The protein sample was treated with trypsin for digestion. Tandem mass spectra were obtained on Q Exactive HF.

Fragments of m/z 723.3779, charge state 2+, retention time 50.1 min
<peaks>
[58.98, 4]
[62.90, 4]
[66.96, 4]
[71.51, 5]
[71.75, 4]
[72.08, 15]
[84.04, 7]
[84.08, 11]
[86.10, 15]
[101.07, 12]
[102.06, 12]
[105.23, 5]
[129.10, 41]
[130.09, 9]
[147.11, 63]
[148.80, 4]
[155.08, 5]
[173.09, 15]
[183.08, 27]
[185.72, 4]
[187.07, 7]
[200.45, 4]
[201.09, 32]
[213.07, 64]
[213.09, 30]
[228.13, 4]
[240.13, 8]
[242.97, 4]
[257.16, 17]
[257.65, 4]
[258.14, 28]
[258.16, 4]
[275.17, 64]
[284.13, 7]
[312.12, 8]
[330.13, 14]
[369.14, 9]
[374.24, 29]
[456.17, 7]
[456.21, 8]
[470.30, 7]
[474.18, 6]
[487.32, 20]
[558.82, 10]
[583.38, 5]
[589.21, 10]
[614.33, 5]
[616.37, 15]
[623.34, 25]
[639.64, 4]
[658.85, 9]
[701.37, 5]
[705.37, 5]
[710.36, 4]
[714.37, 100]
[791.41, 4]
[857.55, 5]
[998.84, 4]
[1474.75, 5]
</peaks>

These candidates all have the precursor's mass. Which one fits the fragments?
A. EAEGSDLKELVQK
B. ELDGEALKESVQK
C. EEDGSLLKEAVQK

It's A: EAEGSDLKELVQK.

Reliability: confident
Fragment annotation: [(147.11, "y1 +K"), (275.17, "y2 +Q"), (374.24, "y3 +V"), (487.32, "y4 +L"), (616.37, "y5 +E"), (857.55, "y7 +LK"), (558.82, "y10^2 +GSD"), (623.34, "y11^2 +E"), (658.85, "y12^2 +A"), (201.09, "b2 +EA"), (330.13, "b3 +E"), (474.18, "b5 +GS"), (589.21, "b6 +D"), (129.10, "y1-18"), (130.09, "y1-17"), (257.16, "y2-18"), (258.14, "y2-17"), (470.30, "y4-17"), (614.33, "y11-18^2"), (183.08, "b2-18"), (312.12, "b3-18"), (369.14, "b4-18"), (456.17, "b5-18"), (102.06, "a1"), (173.09, "a2"), (714.37, "prec-18^2"), (187.07, "internal-EG"), (228.13, "internal-VQ"), (72.08, "immonium V"), (84.04, "immonium E-18"), (84.08, "immonium K-17"), (86.10, "immonium L/I"), (101.07, "immonium Q")]